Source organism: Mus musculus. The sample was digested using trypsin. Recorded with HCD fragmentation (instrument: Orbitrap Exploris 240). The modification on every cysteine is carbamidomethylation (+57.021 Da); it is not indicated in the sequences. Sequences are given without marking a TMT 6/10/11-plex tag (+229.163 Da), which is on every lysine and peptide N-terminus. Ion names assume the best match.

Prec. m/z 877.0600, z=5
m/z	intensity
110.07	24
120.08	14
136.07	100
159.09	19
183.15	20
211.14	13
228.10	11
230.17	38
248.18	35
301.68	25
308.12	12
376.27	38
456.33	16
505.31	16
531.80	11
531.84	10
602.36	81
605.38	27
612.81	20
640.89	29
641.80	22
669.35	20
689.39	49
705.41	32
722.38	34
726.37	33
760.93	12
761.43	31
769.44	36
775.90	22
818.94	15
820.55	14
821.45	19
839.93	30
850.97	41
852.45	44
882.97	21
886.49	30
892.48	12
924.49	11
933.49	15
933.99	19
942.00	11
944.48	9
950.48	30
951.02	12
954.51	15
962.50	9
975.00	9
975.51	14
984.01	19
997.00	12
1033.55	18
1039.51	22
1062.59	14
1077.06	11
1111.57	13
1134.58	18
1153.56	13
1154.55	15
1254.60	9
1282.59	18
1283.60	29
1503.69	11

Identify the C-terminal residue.
Lysine, i.e. K.

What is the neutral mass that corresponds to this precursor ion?
Taking the proton mass 1.00728 off the m/z and then multiplying by 5 gives 4380.264 Da.

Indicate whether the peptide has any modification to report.
No reportable modification.

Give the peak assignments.
y1 +K = 376.27, y3 +SK = 820.55, y5 2+ +EI = 531.84, y6 2+ +F = 605.38, y7 2+ +A = 640.89, y8 2+ +E = 705.41, y9 2+ +Q = 769.44, y10 2+ +Y = 850.97, y11 2+ +A = 886.49, b4 = 722.38, b5 +V = 821.45, b6 +A = 892.48, b11 2+ = 818.94, b12 2+ +Q = 882.97, b13 2+ +T = 933.49, b14 2+ +T = 984.01, b15 2+ +V = 1033.55, b16 2+ +S = 1077.06, y9-NH3 2+ = 760.93, y12-NH3 2+ = 942.00, b13-H2O 2+ = 924.49, b14-H2O 2+ = 975.00, b14-NH3 2+ = 975.51, imm(F) = 120.08, imm(Y) = 136.07, whole tag = 230.17, b13 2+ M+1 = 933.99

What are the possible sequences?
YLSEVASGENKQTTVSNSQQAYQEAFEISKK [99%]